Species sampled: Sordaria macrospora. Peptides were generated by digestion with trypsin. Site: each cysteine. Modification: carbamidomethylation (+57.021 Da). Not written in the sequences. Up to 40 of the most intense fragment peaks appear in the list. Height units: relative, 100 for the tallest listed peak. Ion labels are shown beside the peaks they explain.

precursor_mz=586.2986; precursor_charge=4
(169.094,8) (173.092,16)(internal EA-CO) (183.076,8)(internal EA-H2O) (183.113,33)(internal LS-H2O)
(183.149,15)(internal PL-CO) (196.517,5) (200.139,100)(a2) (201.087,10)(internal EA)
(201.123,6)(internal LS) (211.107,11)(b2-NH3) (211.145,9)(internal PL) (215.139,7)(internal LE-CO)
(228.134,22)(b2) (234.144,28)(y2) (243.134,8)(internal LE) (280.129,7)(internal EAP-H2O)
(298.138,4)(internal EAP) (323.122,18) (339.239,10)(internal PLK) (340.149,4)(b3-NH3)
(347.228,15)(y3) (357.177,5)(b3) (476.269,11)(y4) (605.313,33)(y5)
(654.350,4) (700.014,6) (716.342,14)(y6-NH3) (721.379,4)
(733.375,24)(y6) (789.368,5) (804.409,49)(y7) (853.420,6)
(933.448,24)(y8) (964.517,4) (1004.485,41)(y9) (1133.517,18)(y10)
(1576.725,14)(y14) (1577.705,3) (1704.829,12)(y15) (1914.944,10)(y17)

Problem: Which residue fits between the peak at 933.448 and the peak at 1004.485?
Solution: Observed 71.037, residue mass 71.037, matched to alanine (A).

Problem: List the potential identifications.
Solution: NLEAPLKAEDKEAEAQEELSK (firm, 99%)